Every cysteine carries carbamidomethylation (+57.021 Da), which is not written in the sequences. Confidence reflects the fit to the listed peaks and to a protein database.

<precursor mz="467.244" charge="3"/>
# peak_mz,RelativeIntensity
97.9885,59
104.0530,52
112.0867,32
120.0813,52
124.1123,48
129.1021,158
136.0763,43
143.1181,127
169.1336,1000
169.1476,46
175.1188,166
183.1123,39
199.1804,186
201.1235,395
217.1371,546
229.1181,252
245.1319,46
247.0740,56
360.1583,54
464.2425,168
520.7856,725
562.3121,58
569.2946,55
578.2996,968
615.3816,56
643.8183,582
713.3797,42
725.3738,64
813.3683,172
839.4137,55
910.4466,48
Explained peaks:
578.2996 y9++
520.7856 y8++
643.8183 y10++
217.1371 a2+
201.1235 DL-CO internal
229.1181 DL internal
464.2425 y7++
175.1188 y1+
725.3738 y5-NH3+
562.3121 y4-NH3+
247.0740 MD internal
839.4137 y6-NH3+
569.2946 y9-H2O++
360.1583 b3+
104.0530 immonium M
120.0813 immonium F
910.4466 y7-NH3+
245.1319 b2+
136.0763 immonium Y
112.0867 immonium R-NH3
Candidate sequences: {"LMDLANYFTRR": 0.99}
Modifications: none | Monoisotopic mass: 1398.7078 Da | Matched intensity: 70% | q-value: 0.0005 | Protein match: Glutamate decarboxylase 1 (unc-25, G5EDB7) | Order not fixed by the main ion series: A5-R10

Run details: In terms of species, the sample is from Caenorhabditis elegans. Recorded for this sample: material: whole animals, neuronal proteins labelled by TurboID; genotype: pan-neuronal pkc-1(A160E) gain of function; pan-neuronal TurboID; time: young adult; extract: streptavidin-enriched proteins, total peptides. Proteins were cut into peptides with trypsin. Instrument and fragmentation method: Q Exactive HF, HCD.